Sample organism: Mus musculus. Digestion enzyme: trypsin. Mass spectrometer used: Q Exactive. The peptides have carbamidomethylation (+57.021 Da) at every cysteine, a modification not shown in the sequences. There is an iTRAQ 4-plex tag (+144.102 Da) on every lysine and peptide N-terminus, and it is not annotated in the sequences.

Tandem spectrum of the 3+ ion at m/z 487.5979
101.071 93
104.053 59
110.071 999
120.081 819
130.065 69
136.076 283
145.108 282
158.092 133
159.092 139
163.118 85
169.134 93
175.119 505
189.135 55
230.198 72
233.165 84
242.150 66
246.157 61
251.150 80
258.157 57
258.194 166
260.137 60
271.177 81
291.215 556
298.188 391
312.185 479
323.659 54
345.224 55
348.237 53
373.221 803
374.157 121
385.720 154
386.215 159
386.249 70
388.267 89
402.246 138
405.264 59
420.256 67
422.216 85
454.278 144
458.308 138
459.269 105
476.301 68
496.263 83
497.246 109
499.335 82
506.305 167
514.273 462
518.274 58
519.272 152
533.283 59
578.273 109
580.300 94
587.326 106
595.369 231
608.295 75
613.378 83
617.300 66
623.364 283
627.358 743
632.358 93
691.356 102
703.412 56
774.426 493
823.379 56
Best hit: IDLHFLQQM[+15.9949]R
Confidence: confident
Molecular formula: C62[13C]3H105N18[15N]O17S
Precursor error: -0.6 ppm
Matched intensity: 63%
Bond coverage: 6 of 9
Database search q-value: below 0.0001
Observed mass: 1459.772 Da
Labelled peaks: [(101.071, "immonium Q"), (104.053, "immonium M"), (110.071, "immonium H"), (120.081, "immonium F"), (145.108, "cleaved tag"), (158.092, "y1-NH3"), (175.119, "y1"), (230.198, "a1"), (242.150, "int LQ"), (251.150, "int LH"), (258.157, "y2-CH4SO"), (258.194, "b1"), (312.185, "b4^2"), (345.224, "a2"), (373.221, "b2"), (385.720, "b5^2"), (386.215, "y3-CH4SO"), (458.308, "a3"), (514.273, "y4-CH4SO"), (578.273, "y4"), (595.369, "a4"), (623.364, "b4"), (627.358, "y5-CH4SO"), (691.356, "y5"), (774.426, "y6-CH4SO")]